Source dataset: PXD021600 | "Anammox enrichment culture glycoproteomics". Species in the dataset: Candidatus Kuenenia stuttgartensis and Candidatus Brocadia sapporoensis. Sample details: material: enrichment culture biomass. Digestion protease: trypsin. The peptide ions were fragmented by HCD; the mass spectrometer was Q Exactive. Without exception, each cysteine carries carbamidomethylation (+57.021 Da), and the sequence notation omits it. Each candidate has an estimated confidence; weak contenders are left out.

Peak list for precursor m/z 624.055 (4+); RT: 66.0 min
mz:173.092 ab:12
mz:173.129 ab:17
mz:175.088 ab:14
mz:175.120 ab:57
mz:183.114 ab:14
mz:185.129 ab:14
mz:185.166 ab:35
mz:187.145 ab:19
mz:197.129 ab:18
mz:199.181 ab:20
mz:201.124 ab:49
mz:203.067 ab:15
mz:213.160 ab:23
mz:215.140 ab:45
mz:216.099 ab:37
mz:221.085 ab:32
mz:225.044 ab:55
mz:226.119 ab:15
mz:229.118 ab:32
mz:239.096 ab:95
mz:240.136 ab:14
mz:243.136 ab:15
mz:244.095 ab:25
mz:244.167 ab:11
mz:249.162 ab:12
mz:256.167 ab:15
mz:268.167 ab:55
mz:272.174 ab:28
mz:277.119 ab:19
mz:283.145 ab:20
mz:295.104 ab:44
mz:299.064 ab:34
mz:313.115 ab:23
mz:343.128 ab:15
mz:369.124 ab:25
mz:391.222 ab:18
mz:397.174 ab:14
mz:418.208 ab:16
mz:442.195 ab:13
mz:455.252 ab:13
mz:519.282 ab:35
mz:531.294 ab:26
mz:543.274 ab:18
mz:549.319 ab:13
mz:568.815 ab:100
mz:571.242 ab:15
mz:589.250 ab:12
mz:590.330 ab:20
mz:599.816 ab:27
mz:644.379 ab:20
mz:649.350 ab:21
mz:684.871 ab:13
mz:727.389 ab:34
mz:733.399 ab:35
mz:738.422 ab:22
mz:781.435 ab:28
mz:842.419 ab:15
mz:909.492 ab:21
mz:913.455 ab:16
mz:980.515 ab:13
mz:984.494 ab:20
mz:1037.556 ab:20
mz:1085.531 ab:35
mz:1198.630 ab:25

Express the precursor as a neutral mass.
Computed: 2492.191 Da. Method: (m/z − 1.00728) × 4.

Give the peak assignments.
b2 (203.067), y6^3+ (243.136), int(PAV) (268.167), b4-H2O (343.128), b5-H2O (442.195), y10^2+ (543.274), b6-H2O (571.242), b6 (589.250), y5 (590.330), y11^2+ (599.816), y12^2+ (649.350), y13^2+ (684.871), y6 (727.389), y14^2+ (733.399), y7 (842.419), y8 (913.455), y9 (984.494), y11 (1198.630)

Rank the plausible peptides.
1) SDGTVEYFEPAVLTAADHNSNKK (confidence 0.99)

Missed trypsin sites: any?
1, after K22.

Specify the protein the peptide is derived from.
Nucleoside diphosphate kinase (ndk, Q1PZI4, Kuenenia stuttgartiensis), residues 129 to 151.